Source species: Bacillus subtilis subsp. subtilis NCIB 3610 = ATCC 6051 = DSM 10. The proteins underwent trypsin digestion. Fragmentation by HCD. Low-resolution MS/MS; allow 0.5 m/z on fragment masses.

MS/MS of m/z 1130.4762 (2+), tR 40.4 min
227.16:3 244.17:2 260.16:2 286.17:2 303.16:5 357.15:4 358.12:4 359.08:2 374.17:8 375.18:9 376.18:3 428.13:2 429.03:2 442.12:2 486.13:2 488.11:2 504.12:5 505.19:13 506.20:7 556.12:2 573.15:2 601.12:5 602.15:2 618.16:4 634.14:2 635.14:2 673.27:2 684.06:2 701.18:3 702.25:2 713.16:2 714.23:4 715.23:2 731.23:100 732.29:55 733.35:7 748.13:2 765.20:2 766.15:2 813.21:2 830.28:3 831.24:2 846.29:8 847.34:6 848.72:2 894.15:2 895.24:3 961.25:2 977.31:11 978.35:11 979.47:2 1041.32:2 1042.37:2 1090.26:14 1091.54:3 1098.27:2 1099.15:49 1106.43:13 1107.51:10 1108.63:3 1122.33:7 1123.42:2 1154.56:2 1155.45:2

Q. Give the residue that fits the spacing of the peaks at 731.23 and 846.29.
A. The spacing of 115.06 matches aspartate (D), whose residue mass is 115.03.

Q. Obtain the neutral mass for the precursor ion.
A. Result 2258.938 Da; calc: (m/z − 1.00728) × 2.

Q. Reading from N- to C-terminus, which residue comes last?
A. Arginine (R).

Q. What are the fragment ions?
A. b2 260.16; y2 303.16; y3 374.17; b3 375.18; b3 13C 376.18; b4-H2O 486.13; b4 504.12; y4 505.19; b5-NH3 601.12; b5-NH3 13C 602.15; b5 618.16; y6-NH3 714.23; y6-NH3 13C 715.23; y6 731.23; y6 13C 732.29; b6 765.20; y7 846.29; y7 13C 847.34; b7 894.15; y8 977.31; b8 1041.32; y9 1106.43; y9 13C 1107.51; b9 1154.56; b9 13C 1155.45

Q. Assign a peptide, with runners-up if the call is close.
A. KMDENM[+15.9949]EFLEMDPEMAQR
Assignment confidence: 0.99

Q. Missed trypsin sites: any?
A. Missed cleavages: 1; C-terminal to K1.

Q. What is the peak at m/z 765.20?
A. For m/z 765.20, the assignment is b6: the first 6 residues (KMDENM), charge 1+.

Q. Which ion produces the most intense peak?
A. At m/z 731.23 the ion is y6, which denotes the last 6 residues (PEMAQR), charge 1+.

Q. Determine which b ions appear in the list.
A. b2, b3, b4, b5, b6, b7, b8 and b9.